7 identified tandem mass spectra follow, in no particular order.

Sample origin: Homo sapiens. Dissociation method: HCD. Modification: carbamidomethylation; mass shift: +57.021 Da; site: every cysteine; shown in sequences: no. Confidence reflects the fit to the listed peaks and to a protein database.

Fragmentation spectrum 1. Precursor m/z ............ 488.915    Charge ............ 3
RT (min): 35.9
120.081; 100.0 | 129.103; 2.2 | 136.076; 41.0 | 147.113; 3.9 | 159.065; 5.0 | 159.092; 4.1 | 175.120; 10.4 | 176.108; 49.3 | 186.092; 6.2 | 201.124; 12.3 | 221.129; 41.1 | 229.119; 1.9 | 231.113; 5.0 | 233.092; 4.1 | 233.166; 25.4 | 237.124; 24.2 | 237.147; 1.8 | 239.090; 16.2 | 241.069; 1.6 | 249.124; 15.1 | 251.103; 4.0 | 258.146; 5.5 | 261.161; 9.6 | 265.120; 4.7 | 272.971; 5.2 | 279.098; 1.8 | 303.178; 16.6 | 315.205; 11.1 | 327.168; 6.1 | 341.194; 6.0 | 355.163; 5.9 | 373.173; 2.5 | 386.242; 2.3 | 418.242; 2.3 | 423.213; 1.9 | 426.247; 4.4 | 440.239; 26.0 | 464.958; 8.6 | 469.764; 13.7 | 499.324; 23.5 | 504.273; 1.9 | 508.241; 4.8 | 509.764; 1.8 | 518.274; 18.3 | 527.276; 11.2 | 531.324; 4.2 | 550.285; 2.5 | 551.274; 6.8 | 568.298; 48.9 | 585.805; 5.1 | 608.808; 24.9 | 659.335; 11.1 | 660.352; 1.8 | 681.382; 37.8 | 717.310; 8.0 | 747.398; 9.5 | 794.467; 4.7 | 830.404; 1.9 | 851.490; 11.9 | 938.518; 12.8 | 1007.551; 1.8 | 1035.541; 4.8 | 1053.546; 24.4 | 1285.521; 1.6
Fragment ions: 175.120 [y1+] | 303.178 [y2+] | 440.239 [y3+] | 851.490 [y7+] | 426.247 [y7++] | 938.518 [y8+] | 469.764 [y8++] | 1053.546 [y9+] | 527.276 [y9++] | 608.808 [y10++] | 659.335 [y11++] | 249.124 [b2+] | 423.213 [y3-NH3+] | 1035.541 [y9-H2O+] | 518.274 [y9-H2O++] | 231.113 [b2-H2O+] | 221.129 [a2+] | 251.103 [int. YN[Deamidated]-CO] | 279.098 [int. YN[Deamidated]] | 120.081 [F immonium] | 136.076 [Y immonium]
Assignment: FTYN[Deamidated]SALRAHQR [strong]

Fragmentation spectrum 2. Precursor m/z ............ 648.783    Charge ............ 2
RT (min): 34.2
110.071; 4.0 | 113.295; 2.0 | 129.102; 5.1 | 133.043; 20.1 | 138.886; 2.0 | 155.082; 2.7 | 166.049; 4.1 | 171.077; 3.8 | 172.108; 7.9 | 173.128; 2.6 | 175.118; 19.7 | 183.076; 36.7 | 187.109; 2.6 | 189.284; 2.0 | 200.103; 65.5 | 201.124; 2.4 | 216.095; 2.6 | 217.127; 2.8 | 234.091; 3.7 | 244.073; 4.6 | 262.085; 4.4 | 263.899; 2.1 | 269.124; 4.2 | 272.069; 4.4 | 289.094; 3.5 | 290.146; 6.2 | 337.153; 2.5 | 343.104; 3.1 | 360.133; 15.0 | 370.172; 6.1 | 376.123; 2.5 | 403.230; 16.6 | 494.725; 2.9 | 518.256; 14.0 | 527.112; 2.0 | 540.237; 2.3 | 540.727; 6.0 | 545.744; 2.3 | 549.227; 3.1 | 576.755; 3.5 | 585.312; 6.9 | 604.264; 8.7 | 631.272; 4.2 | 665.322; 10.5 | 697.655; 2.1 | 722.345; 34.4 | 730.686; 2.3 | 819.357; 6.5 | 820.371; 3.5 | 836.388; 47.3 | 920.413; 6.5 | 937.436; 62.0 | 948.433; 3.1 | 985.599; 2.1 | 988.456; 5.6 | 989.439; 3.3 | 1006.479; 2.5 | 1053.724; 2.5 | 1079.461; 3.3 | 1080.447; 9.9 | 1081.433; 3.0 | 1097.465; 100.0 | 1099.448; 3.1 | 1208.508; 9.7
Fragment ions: 175.118 [y1+] | 290.146 [y2+] | 403.230 [y3+] | 518.256 [y4+] | 665.322 [y5+] | 722.345 [y6+] | 836.388 [y7+] | 937.436 [y8+] | 1097.465 [y9+] | 200.103 [b2+] | 360.133 [b3+] | 819.357 [y7-NH3+] | 920.413 [y8-NH3+] | 1079.461 [y9-H2O+] | 1080.447 [y9-NH3+] | 540.237 [y9-H2O++] | 540.727 [y9-NH3++] | 1208.508 [y10-NH3+] | 604.264 [y10-H2O++] | 183.076 [b2-NH3+] | 343.104 [b3-NH3+] | 172.108 [a2+] | 234.091 [int. CT-CO] | 244.073 [int. CT-H2O] | 262.085 [int. CT] | 289.094 [int. QC] | 133.043 [C(cam) immonium]
Assignment: AQCTNGFDLDR [very strong]

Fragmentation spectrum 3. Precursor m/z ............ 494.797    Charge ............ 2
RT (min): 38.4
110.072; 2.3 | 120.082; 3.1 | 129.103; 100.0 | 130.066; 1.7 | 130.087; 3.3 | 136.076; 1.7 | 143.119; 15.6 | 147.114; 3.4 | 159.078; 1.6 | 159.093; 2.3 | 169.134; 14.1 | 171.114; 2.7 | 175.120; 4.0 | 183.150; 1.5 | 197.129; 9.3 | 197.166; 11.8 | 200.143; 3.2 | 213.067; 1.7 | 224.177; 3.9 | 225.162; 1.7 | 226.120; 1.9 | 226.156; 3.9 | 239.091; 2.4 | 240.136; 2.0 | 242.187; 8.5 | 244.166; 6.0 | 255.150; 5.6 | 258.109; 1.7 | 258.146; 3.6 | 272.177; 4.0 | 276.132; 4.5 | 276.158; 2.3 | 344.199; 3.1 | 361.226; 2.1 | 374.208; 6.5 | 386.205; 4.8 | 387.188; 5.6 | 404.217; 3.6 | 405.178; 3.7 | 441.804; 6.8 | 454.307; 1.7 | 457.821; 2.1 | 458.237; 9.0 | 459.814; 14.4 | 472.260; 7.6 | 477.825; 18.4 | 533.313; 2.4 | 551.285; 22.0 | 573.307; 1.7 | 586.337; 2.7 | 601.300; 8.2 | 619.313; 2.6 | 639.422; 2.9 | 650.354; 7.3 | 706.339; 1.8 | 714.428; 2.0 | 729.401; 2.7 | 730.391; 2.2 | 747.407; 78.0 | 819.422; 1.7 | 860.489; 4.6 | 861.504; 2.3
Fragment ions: 147.114 [y1+] | 276.158 [y2+] | 404.217 [y3+] | 551.285 [y4+] | 650.354 [y5+] | 747.407 [y6+] | 374.208 [y6++] | 860.489 [y7+] | 242.187 [b2+] | 129.103 [y1-H2O+] | 130.087 [y1-NH3+] | 258.146 [y2-H2O+] | 386.205 [y3-H2O+] | 387.188 [y3-NH3+] | 729.401 [y6-H2O+] | 224.177 [b2-H2O+] | 225.162 [b2-NH3+] | 344.199 [int. PVF] | 405.178 [int. FQE] | 472.260 [int. PVFQ] | 601.300 [int. PVFQE] | 120.082 [F immonium]
Assignment: KIPVFQEK [very strong]

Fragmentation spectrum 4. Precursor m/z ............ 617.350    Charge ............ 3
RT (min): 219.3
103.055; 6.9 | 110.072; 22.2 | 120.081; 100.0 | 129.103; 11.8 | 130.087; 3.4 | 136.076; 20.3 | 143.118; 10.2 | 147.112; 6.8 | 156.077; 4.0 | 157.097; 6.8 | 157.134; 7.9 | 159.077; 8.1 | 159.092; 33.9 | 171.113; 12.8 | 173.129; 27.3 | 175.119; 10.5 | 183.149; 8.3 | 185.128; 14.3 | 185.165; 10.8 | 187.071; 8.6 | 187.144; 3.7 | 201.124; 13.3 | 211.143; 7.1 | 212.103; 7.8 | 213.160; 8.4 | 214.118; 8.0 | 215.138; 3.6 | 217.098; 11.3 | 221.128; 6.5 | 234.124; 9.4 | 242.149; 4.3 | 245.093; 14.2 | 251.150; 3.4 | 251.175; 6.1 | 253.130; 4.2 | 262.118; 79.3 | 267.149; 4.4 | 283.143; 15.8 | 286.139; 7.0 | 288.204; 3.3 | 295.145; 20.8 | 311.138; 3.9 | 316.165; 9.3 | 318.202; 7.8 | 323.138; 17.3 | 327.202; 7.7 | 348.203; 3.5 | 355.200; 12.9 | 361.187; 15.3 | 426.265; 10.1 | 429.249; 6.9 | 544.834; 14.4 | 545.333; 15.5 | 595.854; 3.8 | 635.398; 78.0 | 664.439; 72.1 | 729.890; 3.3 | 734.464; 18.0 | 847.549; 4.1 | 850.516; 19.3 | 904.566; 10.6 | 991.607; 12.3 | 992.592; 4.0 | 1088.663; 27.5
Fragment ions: 175.119 [y1+] | 288.204 [y2+] | 635.398 [y5+] | 318.202 [y5++] | 734.464 [y6+] | 847.549 [y7+] | 904.566 [y8+] | 991.607 [y9+] | 1088.663 [y10+] | 544.834 [y10++] | 262.118 [b2+] | 361.187 [b3+] | 245.093 [b2-NH3+] | 234.124 [a2+] | 143.118 [int. GL-CO] | 157.134 [int. LA-CO] | 159.077 [int. AD-CO] | 171.113 [int. GL] | 183.149 [int. PL-CO] | 185.128 [int. LA] | 185.165 [int. VL-CO] | 187.071 [int. AD] | 211.143 [int. PL] | 213.160 [int. VL] | 214.118 [int. NV] | 251.150 [int. LH] | 286.139 [int. TPS] | 327.202 [int. NVL] | 348.203 [int. PLH] | 355.200 [int. PSGL] | 110.072 [H immonium] | 120.081 [F immonium] | 545.333 [y10++ 13C]
Assignment: FNVLADTPSGLVPLHLR at M+1 [strong]

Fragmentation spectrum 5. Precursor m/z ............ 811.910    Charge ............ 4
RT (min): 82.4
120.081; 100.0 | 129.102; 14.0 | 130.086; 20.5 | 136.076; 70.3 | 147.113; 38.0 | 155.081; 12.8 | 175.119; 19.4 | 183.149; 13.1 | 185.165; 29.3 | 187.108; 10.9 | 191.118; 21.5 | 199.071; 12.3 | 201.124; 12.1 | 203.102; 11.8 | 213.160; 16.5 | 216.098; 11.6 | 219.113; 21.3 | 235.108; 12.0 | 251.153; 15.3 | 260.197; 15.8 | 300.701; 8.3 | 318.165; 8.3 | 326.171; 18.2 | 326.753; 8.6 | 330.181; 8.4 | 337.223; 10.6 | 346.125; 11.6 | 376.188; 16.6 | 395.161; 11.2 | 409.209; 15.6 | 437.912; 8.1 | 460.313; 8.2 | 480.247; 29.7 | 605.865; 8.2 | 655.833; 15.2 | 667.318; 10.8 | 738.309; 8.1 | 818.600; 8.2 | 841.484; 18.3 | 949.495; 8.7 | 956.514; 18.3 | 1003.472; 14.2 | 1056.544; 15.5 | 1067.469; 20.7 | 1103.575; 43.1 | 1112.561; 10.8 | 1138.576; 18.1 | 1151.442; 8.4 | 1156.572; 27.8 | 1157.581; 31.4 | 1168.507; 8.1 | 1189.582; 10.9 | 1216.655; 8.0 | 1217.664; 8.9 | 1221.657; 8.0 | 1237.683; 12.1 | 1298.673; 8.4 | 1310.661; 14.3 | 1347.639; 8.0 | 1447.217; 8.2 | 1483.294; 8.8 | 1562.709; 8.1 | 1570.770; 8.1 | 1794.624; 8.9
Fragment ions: 147.113 [y1+] | 260.197 [y2+] | 460.313 [y4+] | 841.484 [y7+] | 956.514 [y8+] | 1103.575 [y9+] | 1216.655 [y10+] | 219.113 [b2+] | 1156.572 [b10+] | 1310.661 [b12+] | 655.833 [b12++] | 129.102 [y1-H2O+] | 130.086 [y1-NH3+] | 1138.576 [b10-H2O+] | 191.118 [a2+] | 155.081 [int. PG] | 201.124 [int. VT] | 235.108 [int. SF] | 326.171 [int. PEV] | 346.125 [int. DTE] | 376.188 [int. LFD] | 480.247 [int. PGPID] | 120.081 [F immonium] | 136.076 [Y immonium] | 1157.581 [b10+ 13C] | 1217.664 [y10+ 13C]
Assignment: FAVQFHPEVTPGPIDTEYLFDSFFSLIK [strong]

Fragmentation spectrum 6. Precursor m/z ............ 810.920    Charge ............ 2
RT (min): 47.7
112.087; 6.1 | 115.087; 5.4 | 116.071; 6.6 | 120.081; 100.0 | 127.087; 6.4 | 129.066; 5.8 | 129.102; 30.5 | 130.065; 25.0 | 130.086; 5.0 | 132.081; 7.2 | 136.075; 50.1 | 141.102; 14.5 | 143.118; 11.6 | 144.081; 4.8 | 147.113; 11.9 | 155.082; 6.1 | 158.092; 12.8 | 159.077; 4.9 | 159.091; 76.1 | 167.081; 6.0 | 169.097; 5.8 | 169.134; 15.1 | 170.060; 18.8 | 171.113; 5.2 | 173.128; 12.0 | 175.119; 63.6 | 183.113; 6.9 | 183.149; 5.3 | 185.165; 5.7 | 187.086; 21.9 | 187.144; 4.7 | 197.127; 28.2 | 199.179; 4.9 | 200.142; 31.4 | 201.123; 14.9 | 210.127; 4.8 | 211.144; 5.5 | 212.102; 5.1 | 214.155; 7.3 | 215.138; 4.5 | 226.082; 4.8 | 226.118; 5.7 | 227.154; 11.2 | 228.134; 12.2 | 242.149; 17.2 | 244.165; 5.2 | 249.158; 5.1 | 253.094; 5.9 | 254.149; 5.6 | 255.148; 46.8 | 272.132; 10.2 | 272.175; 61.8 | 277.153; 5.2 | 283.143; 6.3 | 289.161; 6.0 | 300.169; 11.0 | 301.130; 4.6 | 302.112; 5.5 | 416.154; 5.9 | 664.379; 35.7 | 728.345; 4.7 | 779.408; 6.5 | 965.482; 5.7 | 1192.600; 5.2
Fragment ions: 175.119 [y1+] | 289.161 [y2+] | 664.379 [y5+] | 779.408 [y6+] | 965.482 [y7+] | 1192.600 [y9+] | 300.169 [b2+] | 158.092 [y1-NH3+] | 272.132 [y2-NH3+] | 272.175 [a2+] | 416.154 [int. NWD] | 112.087 [R-NH3 immonium] | 136.075 [Y immonium] | 159.091 [W immonium]
Assignment: WIQLNWDYLVNR at M+1 [strong]

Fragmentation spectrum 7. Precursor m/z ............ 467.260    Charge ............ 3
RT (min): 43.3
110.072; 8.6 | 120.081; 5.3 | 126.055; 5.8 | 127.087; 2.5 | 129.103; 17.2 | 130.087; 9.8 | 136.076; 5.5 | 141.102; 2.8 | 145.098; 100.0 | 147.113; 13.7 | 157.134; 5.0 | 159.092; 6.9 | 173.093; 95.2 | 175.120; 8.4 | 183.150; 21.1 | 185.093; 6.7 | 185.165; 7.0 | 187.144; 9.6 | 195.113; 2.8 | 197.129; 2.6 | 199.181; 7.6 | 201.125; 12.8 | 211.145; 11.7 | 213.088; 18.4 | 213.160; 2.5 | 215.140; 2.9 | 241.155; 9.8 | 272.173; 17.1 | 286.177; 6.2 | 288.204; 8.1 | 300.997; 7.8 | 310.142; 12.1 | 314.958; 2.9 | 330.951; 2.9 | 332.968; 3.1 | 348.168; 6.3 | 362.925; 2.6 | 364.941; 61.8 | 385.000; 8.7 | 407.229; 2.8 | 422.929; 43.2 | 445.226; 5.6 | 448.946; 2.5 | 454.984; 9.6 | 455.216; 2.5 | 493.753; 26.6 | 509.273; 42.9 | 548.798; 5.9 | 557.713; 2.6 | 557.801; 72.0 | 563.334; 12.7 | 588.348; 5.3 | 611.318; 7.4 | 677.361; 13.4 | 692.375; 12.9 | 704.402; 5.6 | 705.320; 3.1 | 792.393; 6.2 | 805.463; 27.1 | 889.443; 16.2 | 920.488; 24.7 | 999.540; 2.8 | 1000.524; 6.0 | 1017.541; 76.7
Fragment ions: 147.113 [y1+] | 407.229 [y3+] | 563.334 [y4+] | 692.375 [y5+] | 805.463 [y6+] | 920.488 [y7+] | 1017.541 [y8+] | 509.273 [y8++] | 557.801 [y9++] | 173.093 [b2+] | 286.177 [b3+] | 129.103 [y1-H2O+] | 130.087 [y1-NH3+] | 548.798 [y9-H2O++] | 145.098 [a2+] | 183.150 [int. LP-CO] | 185.093 [int. PD-CO] | 195.113 [int. PP] | 211.145 [int. LP] | 213.088 [int. PD] | 310.142 [int. PPD] | 455.216 [int. PDIE] | 611.318 [int. PDIER] | 136.076 [Y immonium]
Assignment: TALPPDIERPYK [very strong]